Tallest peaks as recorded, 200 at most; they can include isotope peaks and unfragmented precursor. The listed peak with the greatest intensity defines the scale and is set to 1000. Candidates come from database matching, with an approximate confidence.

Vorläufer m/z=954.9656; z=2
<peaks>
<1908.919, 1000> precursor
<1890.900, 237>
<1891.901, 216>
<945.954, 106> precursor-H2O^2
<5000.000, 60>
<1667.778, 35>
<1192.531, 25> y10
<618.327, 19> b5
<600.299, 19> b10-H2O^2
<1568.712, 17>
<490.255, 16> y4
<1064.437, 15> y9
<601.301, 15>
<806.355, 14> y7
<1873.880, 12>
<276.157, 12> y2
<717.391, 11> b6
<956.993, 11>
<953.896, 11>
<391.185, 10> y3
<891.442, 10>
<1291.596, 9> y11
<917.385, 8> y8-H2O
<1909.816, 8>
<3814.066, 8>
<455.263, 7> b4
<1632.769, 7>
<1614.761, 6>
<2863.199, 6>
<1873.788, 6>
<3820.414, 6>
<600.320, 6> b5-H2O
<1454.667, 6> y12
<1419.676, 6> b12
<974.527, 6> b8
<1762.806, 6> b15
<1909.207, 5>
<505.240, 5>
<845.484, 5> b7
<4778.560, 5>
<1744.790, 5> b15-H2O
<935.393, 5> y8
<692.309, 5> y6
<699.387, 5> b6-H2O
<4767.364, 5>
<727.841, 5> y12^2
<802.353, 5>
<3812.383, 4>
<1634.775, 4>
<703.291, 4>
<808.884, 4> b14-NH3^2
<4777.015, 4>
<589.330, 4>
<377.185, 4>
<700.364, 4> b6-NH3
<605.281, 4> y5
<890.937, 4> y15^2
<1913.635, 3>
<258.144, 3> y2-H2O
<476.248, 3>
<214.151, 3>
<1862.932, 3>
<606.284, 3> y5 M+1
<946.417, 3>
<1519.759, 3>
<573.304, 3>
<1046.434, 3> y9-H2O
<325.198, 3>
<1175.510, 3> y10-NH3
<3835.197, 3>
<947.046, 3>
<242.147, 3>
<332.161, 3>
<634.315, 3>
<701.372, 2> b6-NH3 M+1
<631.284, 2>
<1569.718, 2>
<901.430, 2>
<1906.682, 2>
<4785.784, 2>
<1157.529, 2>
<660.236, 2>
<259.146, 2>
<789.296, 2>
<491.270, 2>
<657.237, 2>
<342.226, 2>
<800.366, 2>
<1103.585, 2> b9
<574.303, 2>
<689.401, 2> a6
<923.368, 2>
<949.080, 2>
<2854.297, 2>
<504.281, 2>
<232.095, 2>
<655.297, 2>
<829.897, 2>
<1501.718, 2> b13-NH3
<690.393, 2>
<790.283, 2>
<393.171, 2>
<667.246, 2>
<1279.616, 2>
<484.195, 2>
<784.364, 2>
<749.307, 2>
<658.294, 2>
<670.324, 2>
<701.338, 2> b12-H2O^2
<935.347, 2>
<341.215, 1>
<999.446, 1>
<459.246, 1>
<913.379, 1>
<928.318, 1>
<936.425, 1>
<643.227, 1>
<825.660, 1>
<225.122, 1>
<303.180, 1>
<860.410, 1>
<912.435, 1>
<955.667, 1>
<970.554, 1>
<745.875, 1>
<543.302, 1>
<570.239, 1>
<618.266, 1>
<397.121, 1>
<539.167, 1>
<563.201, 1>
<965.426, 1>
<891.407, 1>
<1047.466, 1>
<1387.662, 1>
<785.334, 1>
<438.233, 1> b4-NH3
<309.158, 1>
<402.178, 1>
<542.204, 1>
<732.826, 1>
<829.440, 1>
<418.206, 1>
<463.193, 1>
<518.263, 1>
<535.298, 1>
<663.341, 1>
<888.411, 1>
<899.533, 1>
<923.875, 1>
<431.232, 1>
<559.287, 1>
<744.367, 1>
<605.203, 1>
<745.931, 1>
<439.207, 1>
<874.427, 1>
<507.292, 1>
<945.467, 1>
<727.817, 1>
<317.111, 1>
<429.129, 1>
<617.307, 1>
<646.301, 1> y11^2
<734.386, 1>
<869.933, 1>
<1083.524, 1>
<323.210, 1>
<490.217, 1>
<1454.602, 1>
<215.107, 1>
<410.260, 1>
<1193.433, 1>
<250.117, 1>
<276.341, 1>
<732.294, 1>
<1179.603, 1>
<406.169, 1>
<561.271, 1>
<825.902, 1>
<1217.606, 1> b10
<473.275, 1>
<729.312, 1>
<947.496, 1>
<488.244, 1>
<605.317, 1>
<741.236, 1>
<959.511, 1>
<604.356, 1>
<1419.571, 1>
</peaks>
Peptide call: QVVQYVKEENSDVDEK [90%]
PTMs: none
Calculated monoisotopic mass: 1907.9113 Da
Error: +2.8 ppm
Cleavages seen: 13 of 15
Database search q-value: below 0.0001
Protein: 3'(2'),5'-bisphosphate nucleotidase (EDS130_LOCUS18290, A0A814LM65)
Location: 84-99
Order not fixed by the main ion series: V2-Q4

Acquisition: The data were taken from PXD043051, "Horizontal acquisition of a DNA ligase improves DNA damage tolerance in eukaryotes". The origin of the sample is Adineta vaga. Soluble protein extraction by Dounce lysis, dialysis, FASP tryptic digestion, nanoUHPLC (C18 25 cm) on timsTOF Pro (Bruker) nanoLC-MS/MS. Sample details: material: whole animal soluble protein extract. The protease here was trypsin. Instrument used: timsTOF Pro.